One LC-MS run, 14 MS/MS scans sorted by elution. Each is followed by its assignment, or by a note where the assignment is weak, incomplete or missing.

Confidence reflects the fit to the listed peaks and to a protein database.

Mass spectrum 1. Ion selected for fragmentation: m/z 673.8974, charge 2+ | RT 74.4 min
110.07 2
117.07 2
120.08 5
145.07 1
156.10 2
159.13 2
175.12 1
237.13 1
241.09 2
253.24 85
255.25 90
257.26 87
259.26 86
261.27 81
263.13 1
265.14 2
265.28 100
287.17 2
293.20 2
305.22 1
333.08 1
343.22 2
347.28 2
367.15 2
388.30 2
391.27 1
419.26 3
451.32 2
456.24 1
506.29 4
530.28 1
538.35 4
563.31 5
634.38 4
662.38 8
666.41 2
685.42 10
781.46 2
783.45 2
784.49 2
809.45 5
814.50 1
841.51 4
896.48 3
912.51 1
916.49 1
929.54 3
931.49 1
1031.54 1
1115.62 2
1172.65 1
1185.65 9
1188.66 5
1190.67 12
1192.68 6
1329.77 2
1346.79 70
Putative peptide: [+304.2071]-NSGVFSK[+304.2071]
Estimated probability: 85%
Modified residues: a TMTpro tag on the N-terminus and a TMTpro tag on K7; Elemental formula: C48[13C]14H101N11[15N]4O17
Explained peaks:
1346.79 precursor
685.42 y3
662.38 b4
809.45 b5
563.31 b3
841.51 y5
538.35 y2
506.29 b2
634.38 a4
896.48 b6
419.26 b1
451.32 y1
784.49 y4
781.46 a5

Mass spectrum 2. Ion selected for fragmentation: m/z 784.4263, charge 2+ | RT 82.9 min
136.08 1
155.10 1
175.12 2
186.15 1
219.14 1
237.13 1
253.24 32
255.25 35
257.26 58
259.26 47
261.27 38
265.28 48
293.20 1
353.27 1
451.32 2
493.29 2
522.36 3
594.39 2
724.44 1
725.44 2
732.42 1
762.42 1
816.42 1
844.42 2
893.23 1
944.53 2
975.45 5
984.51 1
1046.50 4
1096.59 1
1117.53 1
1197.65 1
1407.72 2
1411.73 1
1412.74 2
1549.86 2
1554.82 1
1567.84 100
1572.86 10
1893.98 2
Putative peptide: [+304.2071]-STMGYMAAK[+304.2071]
Estimated probability: 85%
Modified residues: a TMTpro tag on the N-terminus and a TMTpro tag on K9; Elemental formula: C56[13C]14H116N12[15N]4O19S2
Explained peaks:
1567.84 precursor
975.45 b6
1046.50 b7
522.36 y2
844.42 b5
493.29 b2
451.32 y1
944.53 y6
724.44 y4
136.08 imm. Y
1117.53 b8

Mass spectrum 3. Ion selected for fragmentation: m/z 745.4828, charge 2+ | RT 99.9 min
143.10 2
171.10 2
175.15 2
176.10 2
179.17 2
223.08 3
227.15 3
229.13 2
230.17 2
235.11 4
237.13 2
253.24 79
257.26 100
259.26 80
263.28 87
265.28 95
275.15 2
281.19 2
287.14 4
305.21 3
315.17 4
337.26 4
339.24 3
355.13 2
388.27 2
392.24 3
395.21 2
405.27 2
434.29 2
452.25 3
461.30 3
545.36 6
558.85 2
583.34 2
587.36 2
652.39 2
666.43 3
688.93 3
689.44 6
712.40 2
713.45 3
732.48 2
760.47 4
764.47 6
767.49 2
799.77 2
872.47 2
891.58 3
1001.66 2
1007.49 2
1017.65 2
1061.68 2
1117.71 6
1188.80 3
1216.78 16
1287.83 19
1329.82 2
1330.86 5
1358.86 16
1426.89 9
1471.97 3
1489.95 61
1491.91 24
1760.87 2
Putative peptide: [+304.2071]-SPK[+304.2071]PVVAAI
Estimated probability: 75%
Explained peaks:
1489.95 precursor
1287.83 b7
1358.86 b8
1216.78 b6
1117.71 b5
1330.86 a8
392.24 b1
1188.80 a6
461.30 a2
1001.66 y7

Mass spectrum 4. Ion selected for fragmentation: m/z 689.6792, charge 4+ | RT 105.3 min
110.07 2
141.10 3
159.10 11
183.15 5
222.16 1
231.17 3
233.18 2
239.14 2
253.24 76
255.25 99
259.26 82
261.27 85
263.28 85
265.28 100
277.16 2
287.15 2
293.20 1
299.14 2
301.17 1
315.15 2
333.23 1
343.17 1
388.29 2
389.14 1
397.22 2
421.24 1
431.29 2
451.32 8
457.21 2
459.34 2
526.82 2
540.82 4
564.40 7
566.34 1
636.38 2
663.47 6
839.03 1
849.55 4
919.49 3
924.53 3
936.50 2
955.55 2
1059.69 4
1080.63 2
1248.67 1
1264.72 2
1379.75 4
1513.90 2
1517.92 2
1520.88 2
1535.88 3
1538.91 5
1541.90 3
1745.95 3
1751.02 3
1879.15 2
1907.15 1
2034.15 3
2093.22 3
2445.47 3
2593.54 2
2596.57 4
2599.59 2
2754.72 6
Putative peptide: [+304.2071]-DK[+304.2071]NNPSK[+304.2071]PLWVIK[+304.2071]
Estimated probability: 90%
Modified residues: a TMTpro tag on the N-terminus, a TMTpro tag on K2, a TMTpro tag on K7 and a TMTpro tag on K13; Elemental formula: C103[13C]28H215N23[15N]8O31
Explained peaks:
451.32 y1
564.40 y2
663.47 y3
540.82 b4²⁺
1059.69 y6
849.55 y4
2093.22 b10
1264.72 b6
636.38 b9³⁺
1879.15 a9
1080.63 b4
1907.15 b9
566.34 b7³⁺

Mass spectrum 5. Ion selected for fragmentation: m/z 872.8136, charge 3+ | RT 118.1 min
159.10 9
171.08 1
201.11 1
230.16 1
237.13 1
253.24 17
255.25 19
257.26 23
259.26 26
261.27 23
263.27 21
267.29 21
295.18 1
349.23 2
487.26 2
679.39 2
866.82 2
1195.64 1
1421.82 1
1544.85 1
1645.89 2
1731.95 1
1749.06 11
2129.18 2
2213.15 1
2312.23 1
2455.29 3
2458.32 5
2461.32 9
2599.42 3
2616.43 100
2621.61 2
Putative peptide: [+304.2071]-VSTSWSSVGAAFNVK[+304.2071]PQSR
Estimated probability: 60%
Explained peaks:
2616.43 precursor
487.26 y4
866.82 precursor-H2O³⁺
679.39 b4
2213.15 y18
1195.64 b9
1421.82 y10

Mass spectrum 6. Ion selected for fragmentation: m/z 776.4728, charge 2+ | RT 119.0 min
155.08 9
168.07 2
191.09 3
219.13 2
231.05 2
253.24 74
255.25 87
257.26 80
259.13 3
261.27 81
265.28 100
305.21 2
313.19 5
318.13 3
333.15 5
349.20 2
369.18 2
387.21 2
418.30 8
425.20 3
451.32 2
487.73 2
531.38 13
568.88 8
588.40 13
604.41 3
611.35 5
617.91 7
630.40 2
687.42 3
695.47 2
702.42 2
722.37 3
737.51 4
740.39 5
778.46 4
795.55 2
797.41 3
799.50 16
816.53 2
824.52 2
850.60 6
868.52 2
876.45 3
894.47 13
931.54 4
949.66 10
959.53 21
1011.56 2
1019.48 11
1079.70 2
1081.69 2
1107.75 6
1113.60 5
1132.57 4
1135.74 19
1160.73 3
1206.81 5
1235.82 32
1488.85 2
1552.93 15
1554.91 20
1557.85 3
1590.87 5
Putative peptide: [+304.2071]-K[+304.2071]LVWVPSD
Estimated probability: 30%
Explained peaks:
1135.74 b4
949.66 b3
617.91 b5²⁺
1107.75 a4
850.60 b2
737.51 b1
318.13 y3
797.41 y7-H2O
305.21 whole tag

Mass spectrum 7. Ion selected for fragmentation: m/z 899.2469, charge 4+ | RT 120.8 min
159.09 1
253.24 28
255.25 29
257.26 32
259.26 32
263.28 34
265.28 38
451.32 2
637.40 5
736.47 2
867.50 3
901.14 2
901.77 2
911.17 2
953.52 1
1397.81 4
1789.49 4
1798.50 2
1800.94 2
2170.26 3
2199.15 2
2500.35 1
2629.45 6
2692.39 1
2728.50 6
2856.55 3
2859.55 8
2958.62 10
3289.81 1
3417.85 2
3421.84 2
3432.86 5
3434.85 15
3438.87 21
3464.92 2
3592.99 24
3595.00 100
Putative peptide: [+304.2071]-SLSFPEK[+304.2071]PNK[+304.2071]EEN[-17.0265]SEVM[+15.9949]VWK[+304.2071]
Estimated probability: 25%
Also possible: [+304.2071]-SLSFPEK[+304.2071]PN[-17.0265]K[+304.2071]EENSEVM[+15.9949]VWK[+304.2071] (confidence 10%)
Explained peaks, taking the likeliest candidate:
2629.45 y14
637.40 y2
1397.81 b7
2170.26 b11
736.47 y3
451.32 y1
159.09 imm. W
953.52 b17³⁺

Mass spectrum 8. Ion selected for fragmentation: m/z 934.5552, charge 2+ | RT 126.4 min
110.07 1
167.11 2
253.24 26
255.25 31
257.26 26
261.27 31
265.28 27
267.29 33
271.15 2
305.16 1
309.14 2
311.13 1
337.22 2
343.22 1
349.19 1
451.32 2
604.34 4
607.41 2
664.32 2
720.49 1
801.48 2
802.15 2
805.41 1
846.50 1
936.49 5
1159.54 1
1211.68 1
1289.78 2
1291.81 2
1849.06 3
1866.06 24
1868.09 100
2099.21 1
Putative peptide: [+304.2071]-PMAPGNYLIGVK[+304.2071]
Estimated probability: 75%
Explained peaks:
1868.09 precursor
604.34 b3
451.32 y1
607.41 y3
720.49 y4

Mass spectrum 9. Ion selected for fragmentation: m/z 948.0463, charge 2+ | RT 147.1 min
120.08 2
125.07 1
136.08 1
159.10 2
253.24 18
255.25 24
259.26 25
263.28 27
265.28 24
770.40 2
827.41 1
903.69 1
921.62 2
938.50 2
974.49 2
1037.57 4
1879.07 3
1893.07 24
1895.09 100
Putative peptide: [+304.2071]-SNTYGFPIIFK[+304.2071]
Estimated probability: 75%
Explained peaks:
1895.09 precursor
974.49 b6
120.08 imm. F
921.62 y5
770.40 b4
136.08 imm. Y
827.41 b5

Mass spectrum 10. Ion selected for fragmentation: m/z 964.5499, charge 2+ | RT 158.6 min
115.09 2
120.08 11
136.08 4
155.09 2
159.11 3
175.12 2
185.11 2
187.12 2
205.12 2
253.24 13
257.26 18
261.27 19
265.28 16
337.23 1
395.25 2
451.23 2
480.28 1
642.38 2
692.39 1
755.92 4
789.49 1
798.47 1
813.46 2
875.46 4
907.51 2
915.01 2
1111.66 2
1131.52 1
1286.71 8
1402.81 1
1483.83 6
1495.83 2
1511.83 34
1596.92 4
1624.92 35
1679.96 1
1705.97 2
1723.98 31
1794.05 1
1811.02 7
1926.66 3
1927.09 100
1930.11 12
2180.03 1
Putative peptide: [+304.2071]-FRPSIAYFPQIVSV
Estimated probability: 65%
Explained peaks:
1624.92 b11
1511.83 b10
1723.98 b12
120.08 imm. F
1286.71 b8
1811.02 b13
1483.83 a10
136.08 imm. Y
1596.92 a11
1705.97 b12-H2O
642.38 y6
205.12 y2
692.39 b9²⁺

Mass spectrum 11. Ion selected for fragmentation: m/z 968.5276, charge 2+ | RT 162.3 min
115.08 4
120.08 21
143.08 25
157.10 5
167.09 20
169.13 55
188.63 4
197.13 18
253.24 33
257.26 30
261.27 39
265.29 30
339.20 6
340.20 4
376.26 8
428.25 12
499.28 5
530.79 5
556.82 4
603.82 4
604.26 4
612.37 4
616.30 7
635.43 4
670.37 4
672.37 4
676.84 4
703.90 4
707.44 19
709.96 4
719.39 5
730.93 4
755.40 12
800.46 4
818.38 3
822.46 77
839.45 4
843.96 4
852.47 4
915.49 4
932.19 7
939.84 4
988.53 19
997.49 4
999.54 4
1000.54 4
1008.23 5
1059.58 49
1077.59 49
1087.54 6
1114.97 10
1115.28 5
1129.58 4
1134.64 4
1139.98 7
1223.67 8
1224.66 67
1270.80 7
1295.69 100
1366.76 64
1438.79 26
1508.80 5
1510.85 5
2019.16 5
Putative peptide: [+304.2071]-AFLADPSAFAAAAPVAAA
Estimated probability: 90%
Modified residues: a TMTpro tag on the N-terminus; Elemental formula: C84[13C]7H139N19[15N]2O25
Explained peaks:
1295.69 b10
822.46 b5
1224.66 b9
169.13 internal PV-CO
1077.59 b8
1059.58 b8-H2O
143.08 y2-H2O
120.08 imm. F
707.44 b4
988.53 b7-H2O
197.13 internal PV
428.25 y5
376.26 b1
339.20 internal AAPV
499.28 y6
1508.80 b13
1000.54 y12-H2O iso1
999.54 y12-H2O

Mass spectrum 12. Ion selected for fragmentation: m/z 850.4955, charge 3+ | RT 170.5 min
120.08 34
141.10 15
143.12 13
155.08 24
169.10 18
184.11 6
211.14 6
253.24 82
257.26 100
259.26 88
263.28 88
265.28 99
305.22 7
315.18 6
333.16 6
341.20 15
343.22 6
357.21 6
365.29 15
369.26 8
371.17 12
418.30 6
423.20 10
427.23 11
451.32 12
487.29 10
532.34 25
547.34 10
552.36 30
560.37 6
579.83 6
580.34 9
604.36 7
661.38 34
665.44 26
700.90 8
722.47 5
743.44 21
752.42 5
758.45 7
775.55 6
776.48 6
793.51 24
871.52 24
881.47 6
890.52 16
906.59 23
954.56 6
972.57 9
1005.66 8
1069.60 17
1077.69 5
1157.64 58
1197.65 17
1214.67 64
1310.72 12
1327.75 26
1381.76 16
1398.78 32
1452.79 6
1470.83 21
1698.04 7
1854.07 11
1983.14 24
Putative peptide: [+304.2071]-LNPNFLVDFGK[+304.2071]EPLGPAL
Estimated probability: 50%
Explained peaks:
120.08 imm. F
532.34 b2
1983.14 b12
743.44 b4
890.52 b5
1854.07 b11
418.30 b1
357.21 y4

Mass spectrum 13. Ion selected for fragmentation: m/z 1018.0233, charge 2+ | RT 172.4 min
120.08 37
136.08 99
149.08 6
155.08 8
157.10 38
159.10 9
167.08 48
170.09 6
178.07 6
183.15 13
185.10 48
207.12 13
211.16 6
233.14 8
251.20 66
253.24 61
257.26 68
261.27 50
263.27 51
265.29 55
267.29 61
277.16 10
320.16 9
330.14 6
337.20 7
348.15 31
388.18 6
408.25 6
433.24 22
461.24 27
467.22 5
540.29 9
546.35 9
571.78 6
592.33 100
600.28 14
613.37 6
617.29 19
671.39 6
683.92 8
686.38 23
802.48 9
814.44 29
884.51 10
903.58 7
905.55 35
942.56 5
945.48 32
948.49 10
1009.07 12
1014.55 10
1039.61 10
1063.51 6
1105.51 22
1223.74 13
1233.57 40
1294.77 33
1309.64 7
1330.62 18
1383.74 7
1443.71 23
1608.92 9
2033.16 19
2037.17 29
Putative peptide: [+304.2071]-FSFQMC[+57.0215]QPIPSYLI
Estimated probability: 99%
Modified residues: a TMTpro tag on the N-terminus and carbamidomethylation on C6; Elemental formula: C89[13C]7H144N18[15N]2O24S2
Explained peaks:
592.33 y5
136.08 imm. Y
1233.57 b7
120.08 imm. F
945.48 b5
348.15 internal PSY
814.44 b4
461.24 internal IPSY
686.38 b3
1443.71 b9
1105.51 b6
1330.62 b8
330.14 internal PSY-H2O
408.25 y3

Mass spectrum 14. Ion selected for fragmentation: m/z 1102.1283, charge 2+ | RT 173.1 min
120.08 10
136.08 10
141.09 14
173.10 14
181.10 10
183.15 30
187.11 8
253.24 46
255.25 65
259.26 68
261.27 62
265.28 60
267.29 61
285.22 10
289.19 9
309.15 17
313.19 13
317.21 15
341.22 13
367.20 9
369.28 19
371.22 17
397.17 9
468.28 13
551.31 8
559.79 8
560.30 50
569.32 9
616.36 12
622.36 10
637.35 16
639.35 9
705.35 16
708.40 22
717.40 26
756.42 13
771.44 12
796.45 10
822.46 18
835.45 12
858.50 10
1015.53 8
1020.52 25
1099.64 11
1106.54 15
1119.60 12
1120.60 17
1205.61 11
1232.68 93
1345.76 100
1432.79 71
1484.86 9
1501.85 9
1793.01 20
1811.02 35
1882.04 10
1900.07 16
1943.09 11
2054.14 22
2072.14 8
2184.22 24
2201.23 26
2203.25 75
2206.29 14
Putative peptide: [+304.2071]-SSASPTANVLLSPLSVATAL
Estimated probability: 90%
Modified residues: a TMTpro tag on the N-terminus; Elemental formula: C91[13C]7H168N22[15N]2O32; Protein match: Pigment epithelium-derived factor isoform X2 (Serpinf1, A0A8C2LP82)
Explained peaks:
1345.76 b11
1232.68 b10
2203.25 precursor
1432.79 b12
1811.02 b16-H2O
1020.52 b8
2054.14 b19-H2O
637.35 b4
1900.07 b17
468.28 internal PLSVA
835.45 b6
1119.60 b9
1882.04 b17-H2O
858.50 y9
569.32 internal PLSVAT
2072.14 b19

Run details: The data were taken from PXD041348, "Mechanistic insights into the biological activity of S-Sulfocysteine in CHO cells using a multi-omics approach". This sample is of Cricetulus griseus origin. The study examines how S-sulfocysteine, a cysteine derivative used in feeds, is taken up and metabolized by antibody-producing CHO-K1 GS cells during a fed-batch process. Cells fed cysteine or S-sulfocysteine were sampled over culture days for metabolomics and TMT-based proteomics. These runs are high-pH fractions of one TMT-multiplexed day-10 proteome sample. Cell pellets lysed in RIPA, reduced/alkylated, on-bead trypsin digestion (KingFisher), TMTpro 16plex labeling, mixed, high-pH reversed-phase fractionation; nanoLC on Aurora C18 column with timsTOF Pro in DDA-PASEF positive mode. Experimental condition: run type: fraction series; strain: CHO-K1 GS; material: cells; extract: tryptic peptides, high pH reversed-phase fraction; fraction: fraction 4. Protein digestion was performed with trypsin. Note that the instrument was timsTOF Pro.